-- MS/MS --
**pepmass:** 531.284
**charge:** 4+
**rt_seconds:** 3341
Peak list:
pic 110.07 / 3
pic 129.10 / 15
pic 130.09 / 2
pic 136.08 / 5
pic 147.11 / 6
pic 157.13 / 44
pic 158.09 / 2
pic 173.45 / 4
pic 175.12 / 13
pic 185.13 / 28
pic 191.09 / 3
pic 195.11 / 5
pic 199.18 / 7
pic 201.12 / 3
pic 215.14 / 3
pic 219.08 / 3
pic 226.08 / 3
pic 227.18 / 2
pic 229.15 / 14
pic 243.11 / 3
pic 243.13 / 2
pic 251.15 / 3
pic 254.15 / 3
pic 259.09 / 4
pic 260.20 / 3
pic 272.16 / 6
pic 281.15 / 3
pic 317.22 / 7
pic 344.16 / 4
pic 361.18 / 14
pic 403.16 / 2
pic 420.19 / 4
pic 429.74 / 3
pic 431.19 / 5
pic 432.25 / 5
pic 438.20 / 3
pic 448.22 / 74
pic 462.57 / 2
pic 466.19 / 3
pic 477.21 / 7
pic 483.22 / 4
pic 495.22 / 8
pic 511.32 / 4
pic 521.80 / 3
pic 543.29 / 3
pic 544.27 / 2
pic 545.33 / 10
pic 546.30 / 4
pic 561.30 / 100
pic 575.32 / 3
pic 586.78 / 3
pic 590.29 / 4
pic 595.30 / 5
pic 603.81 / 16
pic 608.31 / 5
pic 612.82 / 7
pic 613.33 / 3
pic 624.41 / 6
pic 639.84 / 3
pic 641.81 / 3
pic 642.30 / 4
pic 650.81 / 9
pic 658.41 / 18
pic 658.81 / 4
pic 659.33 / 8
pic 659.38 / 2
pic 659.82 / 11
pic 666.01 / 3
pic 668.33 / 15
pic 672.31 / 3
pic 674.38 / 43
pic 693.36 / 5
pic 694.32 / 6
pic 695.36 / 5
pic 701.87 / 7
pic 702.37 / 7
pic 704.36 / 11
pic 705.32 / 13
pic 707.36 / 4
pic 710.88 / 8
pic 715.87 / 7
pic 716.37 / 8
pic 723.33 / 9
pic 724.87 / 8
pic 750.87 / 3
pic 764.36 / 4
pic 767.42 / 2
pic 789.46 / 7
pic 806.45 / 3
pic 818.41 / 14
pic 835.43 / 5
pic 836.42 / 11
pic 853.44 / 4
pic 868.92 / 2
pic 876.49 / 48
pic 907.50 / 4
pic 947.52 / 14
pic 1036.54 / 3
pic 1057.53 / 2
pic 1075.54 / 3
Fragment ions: Imm-H 110.07, y1-NH3 158.09, y1 175.12, internal II-CO 199.18, internal IS 201.12, internal II 227.18, internal NQ 243.11, internal IH 251.15, y5++ 281.15, y3-NH3 344.16, y3 361.18, y4-NH3 431.19, y4 448.22, b4-H2O 477.21, b4 495.22, y5-H2O 543.29, y5-NH3 544.27, y5 561.30, b5-H2O 590.29, b10-H2O++ 595.30, b5 608.31, b11-H2O++ 659.33, b11-NH3++ 659.82, b11++ 668.33, y6 674.38, b6-H2O 705.32, b12-H2O++ 715.87, b12-NH3++ 716.37, b6 723.33, b12++ 724.87, b7-H2O 818.41, b7 836.42, b9-H2O 1075.54
Ranked matches:
1) EDIHIDLKENQIIISGER (prob. 0.70)
2) EDIHIDLKENQLIISGER (prob. 0.30)
Mass alone cannot separate the I and L versions.

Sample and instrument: Species in the dataset: Sulfurospirillum multivorans and Sulfurospirillum cavolei NBRC 109482. Conditions of this sample: material: cells; extract: crude extract, short SDS gel cleanup. Digestion enzyme: trypsin. For these measurements the instrument was Orbitrap Fusion and fragmentation was done by HCD.